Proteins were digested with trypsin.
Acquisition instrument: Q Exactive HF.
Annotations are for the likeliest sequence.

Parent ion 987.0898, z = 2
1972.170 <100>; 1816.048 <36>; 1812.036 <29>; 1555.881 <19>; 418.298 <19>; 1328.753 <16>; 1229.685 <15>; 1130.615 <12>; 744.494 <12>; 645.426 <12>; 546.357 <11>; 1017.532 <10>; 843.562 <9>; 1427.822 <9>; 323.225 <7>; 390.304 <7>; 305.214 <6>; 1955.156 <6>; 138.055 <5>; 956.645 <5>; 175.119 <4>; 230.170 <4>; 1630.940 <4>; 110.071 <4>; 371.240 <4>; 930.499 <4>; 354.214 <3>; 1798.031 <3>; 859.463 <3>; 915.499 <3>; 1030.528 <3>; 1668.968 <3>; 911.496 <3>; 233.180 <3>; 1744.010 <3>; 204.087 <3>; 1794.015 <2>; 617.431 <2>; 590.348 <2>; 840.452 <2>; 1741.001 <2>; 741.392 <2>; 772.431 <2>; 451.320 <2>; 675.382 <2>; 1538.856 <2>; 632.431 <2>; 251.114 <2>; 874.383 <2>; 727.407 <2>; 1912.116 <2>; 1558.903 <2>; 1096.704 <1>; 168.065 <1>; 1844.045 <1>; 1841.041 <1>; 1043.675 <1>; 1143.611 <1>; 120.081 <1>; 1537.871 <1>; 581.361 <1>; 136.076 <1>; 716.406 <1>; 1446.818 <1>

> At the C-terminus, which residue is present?
R (arginine).

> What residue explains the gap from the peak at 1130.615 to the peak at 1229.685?
Gap 99.070: valine (V), residue mass 99.068.

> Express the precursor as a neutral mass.
Multiplying (m/z − 1.00728) by 2 gives a neutral mass of 1972.165 Da.

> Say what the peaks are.
175.119 -> y1, 305.214 -> cleaved tag, 354.214 -> y3-NH3, 371.240 -> y3, 390.304 -> a1, 418.298 -> b1, 546.357 -> b2, 617.431 -> a3, 645.426 -> b3, 744.494 -> b4, 772.431 -> y8, 843.562 -> b5, 859.463 -> y9, 930.499 -> y10, 956.645 -> b6, 1017.532 -> y11, 1043.675 -> b7, 1096.704 -> b8-H2O, 1130.615 -> y12, 1229.685 -> y13, 1328.753 -> y14, 1427.822 -> y15, 1537.871 -> y16-H2O, 1538.856 -> y16-NH3, 1555.881 -> y16

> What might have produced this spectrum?
#1 (+304.21)-IQVVVLSASGASSVPVR	very high